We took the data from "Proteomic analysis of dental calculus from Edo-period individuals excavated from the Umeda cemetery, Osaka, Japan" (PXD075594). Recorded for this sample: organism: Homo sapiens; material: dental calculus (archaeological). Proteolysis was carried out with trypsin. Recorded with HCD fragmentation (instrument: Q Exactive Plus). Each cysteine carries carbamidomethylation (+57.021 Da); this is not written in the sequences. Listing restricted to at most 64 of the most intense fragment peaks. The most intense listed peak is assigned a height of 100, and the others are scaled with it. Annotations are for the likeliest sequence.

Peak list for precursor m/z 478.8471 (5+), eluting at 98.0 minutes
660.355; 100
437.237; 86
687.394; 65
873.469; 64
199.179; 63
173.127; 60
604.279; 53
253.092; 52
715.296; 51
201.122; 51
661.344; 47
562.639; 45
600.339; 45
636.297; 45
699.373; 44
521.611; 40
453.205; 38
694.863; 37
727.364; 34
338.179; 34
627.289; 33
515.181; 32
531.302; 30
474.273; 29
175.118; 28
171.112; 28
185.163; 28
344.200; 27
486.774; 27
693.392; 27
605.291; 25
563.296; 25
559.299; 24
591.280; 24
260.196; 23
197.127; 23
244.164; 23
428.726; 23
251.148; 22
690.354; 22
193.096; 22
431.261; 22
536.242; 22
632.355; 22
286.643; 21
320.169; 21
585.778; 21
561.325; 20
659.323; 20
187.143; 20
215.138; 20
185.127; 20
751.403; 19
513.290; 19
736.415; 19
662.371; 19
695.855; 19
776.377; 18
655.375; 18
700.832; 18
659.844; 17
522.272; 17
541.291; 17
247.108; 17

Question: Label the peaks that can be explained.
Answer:
a2: 173.127
b2: 201.122
b3-H2O: 320.169
b3: 338.179
y6^2: 344.200
y7-NH3^2: 428.726
y7^2: 437.237
b4: 453.205
y4: 474.273
y8^2: 486.774
int HN[Deamidated]FD: 515.181
y13^3: 521.611
y14^3: 559.299
b10^2: 585.778
b11-H2O^2: 627.289
b11^2: 636.297
y6: 687.394
b12-H2O^2: 700.832
b6: 715.296
y7: 873.469

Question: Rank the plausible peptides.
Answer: SLHN[Deamidated]FDIGRETFVWGRPMVK
Posterior probability: 98%

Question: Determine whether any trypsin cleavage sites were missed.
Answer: 1 in total, after R9.

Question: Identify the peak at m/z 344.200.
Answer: The peak at m/z 344.200 comes from y6^2, that is, the last 6 residues (GRPMVK), charge 2+.

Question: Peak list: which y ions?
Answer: y4, y6, y7, y8, y13 and y14.

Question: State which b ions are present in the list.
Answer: b2, b3, b4, b6, b10 and b11.